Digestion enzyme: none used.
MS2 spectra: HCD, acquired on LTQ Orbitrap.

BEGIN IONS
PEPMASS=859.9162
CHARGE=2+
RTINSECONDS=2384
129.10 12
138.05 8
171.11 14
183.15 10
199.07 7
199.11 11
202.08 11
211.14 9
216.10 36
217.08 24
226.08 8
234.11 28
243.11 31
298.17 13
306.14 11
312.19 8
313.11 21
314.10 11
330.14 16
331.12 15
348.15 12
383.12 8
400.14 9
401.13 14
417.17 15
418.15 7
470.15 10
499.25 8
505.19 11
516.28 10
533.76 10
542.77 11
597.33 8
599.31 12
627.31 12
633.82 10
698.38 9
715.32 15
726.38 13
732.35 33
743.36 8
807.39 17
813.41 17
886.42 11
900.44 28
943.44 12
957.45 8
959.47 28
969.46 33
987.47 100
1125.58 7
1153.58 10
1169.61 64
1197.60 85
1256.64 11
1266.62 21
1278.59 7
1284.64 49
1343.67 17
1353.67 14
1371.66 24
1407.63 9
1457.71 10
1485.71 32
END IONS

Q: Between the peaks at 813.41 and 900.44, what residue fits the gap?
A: The gap equals 87.03 and corresponds to serine (S), which has a residue mass of 87.03.

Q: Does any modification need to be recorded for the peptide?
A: No, there is none to report.

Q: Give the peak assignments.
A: y_2 +QS 234.11, y_3 +N 348.15, y_7 732.35, y_12 1278.59, y_13 +E 1407.63, b_2 +TP 199.11, b_3 +I 312.19, b_5 +ER 597.33, b_6 +E 726.38, b_7 +S 813.41, b_8 +S 900.44, b_9 +S 987.47, b_10 2+ +P 542.77, b_11 +L 1197.60, b_11 2+ 599.31, b_12 +S 1284.64, b_13 +S 1371.66, b_14 +N 1485.71, b_14 2+ 743.36, b_15 2+ +Q 807.39, y_2-H2O 216.10, y_2-NH3 217.08, y_3-H2O 330.14, y_3-NH3 331.12, y_4-H2O 417.17, y_4-NH3 418.15, y_5-NH3 505.19, y_7-NH3 715.32, b_9-H2O 969.46, b_10-H2O 2+ 533.76, b_12-H2O 1266.62, b_12-H2O 2+ 633.82, b_13-H2O 1353.67, a_2 171.11, a_9 959.47, a_11 1169.61, a_12 1256.64, a_13 1343.67, a_14 1457.71, int. PI-CO 183.15, int. SN 202.08, int. PI 211.14, int. NQ 243.11, int. SPL 298.17, int. PLSSN 499.25, int. PLSSNQ 627.31

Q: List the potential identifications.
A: TPIERESSSPLSSNQS, almost certain, 99%

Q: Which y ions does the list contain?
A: y2, y3, y7, y12 and y13.

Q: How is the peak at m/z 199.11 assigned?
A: That's b_2 at m/z 199.11, in other words the first 2 residues (TP), charge 1+.

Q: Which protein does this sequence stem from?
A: Interferon gamma receptor 1 (IFNGR1, P15260), residues 372 to 387.